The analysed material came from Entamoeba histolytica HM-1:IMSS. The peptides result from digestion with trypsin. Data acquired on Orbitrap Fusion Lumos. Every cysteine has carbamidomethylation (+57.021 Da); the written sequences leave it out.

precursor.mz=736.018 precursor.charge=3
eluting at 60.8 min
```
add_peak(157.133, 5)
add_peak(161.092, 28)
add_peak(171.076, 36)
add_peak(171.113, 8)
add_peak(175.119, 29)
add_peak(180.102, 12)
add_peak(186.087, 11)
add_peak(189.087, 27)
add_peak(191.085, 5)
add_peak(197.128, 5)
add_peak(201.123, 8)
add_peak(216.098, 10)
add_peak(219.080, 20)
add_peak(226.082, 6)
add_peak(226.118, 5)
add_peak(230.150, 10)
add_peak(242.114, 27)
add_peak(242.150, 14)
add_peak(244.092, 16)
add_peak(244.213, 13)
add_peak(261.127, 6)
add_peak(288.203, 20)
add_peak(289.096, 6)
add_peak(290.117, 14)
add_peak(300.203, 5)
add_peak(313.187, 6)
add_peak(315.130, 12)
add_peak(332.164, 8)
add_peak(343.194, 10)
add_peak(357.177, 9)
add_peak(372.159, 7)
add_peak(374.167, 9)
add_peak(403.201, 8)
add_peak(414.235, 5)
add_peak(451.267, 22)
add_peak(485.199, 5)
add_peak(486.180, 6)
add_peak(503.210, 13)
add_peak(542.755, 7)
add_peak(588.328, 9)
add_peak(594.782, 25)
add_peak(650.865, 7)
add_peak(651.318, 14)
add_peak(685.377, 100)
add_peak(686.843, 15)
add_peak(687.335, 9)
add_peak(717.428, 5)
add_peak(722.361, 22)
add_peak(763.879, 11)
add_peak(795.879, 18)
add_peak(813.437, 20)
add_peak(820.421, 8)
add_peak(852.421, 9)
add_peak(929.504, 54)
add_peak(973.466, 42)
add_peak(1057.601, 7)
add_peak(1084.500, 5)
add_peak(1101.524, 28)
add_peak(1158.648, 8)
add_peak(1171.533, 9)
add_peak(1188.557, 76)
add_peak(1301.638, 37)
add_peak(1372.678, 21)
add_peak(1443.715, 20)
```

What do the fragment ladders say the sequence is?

Precursor m/z 736.018, charge 3+, neutral mass 2205.032 Da.

The y series goes from the C-terminus, and its starting value is water plus a proton (19.018):
y1 175.119: +156.101 = R
y2 288.203: +113.084 = L/I
y3 451.267: +163.064 = Y
y4 588.328: +137.061 = H
y5 685.377: +97.049 = P
y6 813.437: +128.060 = Q
y7 973.466: +160.029 = C(+57.02)
y8 1101.524: +128.058 = Q
y9 1188.557: +87.033 = S
y10 1301.638: +113.081 = L/I
y11 1372.678: +71.040 = A
y12 1443.715: +71.037 = A
What remains between the final y ion and the whole peptide (MH+)? 762.32 = unidentified residues

b ladder from the N-terminus, baseline proton = 1.007:
b2 189.087: +188.080 = tentatively G + M, or S + T, order unknown
b4 374.167: +185.080 = tentatively A + N, or G + Q, order unknown
b5 503.210: +129.043 = E

Given the precursor mass, the b ion at 503.210 and the y ion at 1443.715 break bonds that are 260.12 apart: tentatively L/I + M(+15.99), or P + Y, order unknown

Putting the steps together: {188.080}{185.080}E{260.12}AALSQCQPHYLR. This is not a full sequence. I and L are not distinguished.

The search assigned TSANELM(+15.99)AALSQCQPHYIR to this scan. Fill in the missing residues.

188.080 Da is TS, whose residues add up to 188.080.
185.080 Da is AN, whose residues add up to 185.080.
260.12 Da is LM(+15.99), whose residues add up to 260.119.
Total: 2205.031 Da calculated, 2205.032 Da from the precursor.

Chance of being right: 0.99
What each peak is:
* 175.119 = y1
* 288.203 = y2
* 451.267 = y3
* 588.328 = y4
* 685.377 = y5
* 343.194 = y5^2
* 813.437 = y6
* 973.466 = y7
* 1101.524 = y8
* 1188.557 = y9
* 594.782 = y9^2
* 1301.638 = y10
* 651.318 = y10^2
* 1372.678 = y11
* 686.843 = y11^2
* 1443.715 = y12
* 722.361 = y12^2
* 795.879 = y13^2
* 852.421 = y14^2
* 189.087 = b2
* 374.167 = b4
* 503.210 = b5
* 1084.500 = y8-NH3
* 542.755 = y8-NH3^2
* 1171.533 = y9-NH3
* 763.879 = y13-CH4SO^2
* 820.421 = y14-CH4SO^2
* 171.076 = b2-H2O
* 242.114 = b3-H2O
* 485.199 = b5-H2O
* 486.180 = b5-NH3
* 161.092 = a2
* 186.087 = int AN
* 191.085 = int M(+15.99)A-CO
* 201.123 = int LS
* 216.098 = int SQ
* 219.080 = int M(+15.99)A
* 226.082 = int NE-H2O
* 226.118 = int QP
* 244.092 = int NE
* 261.127 = int LM(+15.99)
* 289.096 = int QC
* 290.117 = int M(+15.99)AA
* 315.130 = int ANE
* 332.164 = int LM(+15.99)A
* 357.177 = int NEL
* 403.201 = int LM(+15.99)AA